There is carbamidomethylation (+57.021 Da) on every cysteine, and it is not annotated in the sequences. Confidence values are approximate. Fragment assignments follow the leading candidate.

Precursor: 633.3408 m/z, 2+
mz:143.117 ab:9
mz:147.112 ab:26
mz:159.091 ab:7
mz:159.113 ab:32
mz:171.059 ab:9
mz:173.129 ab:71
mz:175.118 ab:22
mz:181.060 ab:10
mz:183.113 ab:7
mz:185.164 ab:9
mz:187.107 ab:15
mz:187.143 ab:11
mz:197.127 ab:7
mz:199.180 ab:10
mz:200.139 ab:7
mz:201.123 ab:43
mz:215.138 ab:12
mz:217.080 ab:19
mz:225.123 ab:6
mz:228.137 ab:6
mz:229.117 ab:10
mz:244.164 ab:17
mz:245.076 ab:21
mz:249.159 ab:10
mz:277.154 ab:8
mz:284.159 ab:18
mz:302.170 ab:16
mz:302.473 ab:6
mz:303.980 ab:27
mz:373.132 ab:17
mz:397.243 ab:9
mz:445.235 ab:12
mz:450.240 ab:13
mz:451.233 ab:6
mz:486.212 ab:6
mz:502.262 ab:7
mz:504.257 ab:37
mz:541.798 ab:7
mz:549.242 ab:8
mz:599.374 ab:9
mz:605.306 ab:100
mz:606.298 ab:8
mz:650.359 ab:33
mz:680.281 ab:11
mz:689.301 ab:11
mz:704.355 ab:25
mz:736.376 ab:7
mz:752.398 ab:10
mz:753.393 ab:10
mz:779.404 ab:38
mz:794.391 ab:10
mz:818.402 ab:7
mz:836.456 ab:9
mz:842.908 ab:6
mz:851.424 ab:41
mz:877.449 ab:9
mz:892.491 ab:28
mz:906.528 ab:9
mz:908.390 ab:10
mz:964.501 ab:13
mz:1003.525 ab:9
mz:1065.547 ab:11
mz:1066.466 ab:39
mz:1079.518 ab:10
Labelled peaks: 147.112 is y1, 704.355 is y7, 851.424 is y8, 964.501 is y9, 1065.547 is y10, 201.123 is b2, 302.170 is b3, 183.113 is b2-H2O, 284.159 is b3-H2O, 397.243 is b4-H2O, 173.129 is a2
Ranked matches:
#1 SLTIFGTGDNLK (90%)
Modifications: none
Chemical formula: C56H92N14O19
Calculated monoisotopic mass: 1264.6663 Da
Intensity explained: 26%
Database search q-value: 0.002
Precursor neutral mass: 1264.667 Da
Stretches of unproven order: S1-L2, G6-L11
Probably co-isolated: DEQLESLFQR (2+), giving 175.118 is y1, 245.076 is b2, 373.132 is b3, 450.240 is y3, 650.359 is y5, 779.404 is y6, 892.491 is y7

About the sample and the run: Material from Bos taurus was analysed. Sample details: material: testes parenchyma. Digestion: trypsin. Instrument and fragmentation method: Q Exactive, HCD.